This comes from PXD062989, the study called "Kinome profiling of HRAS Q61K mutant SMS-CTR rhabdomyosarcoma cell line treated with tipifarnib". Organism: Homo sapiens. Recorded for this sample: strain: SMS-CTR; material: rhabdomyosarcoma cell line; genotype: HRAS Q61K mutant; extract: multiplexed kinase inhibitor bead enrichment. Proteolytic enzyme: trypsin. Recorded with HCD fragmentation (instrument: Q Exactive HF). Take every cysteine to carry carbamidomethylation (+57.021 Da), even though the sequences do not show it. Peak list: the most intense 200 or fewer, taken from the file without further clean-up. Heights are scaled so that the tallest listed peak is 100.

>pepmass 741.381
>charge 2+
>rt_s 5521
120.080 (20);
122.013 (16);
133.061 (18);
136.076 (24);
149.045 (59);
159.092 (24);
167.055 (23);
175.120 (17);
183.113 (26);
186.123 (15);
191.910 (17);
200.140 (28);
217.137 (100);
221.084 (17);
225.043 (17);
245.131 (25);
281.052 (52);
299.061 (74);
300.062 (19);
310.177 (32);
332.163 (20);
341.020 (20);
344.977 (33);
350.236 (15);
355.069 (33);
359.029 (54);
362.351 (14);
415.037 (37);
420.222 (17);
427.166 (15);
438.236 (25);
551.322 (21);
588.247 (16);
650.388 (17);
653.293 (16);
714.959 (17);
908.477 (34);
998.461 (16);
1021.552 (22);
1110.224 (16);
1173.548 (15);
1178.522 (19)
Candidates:
#1 MLSELEEVIQYK - firm, 99%
Mods: none | Elemental formula: C66H108N14O22S | Theoretical neutral mass: 1480.7483 Da | Intensity explained: 30% | Cleavages seen: 8 of 11 | Protein's organism: Homo sapiens | Precursor neutral mass: 1480.747 Da | Specificity: one end was not made by the enzyme
Assigned peaks: 310.177 y2, 438.236 y3, 551.322 y4, 650.388 y5, 908.477 y7, 1021.552 y8, 245.131 b2, 332.163 b3, 420.222 y3-18, 217.137 a2, 136.076 imm Y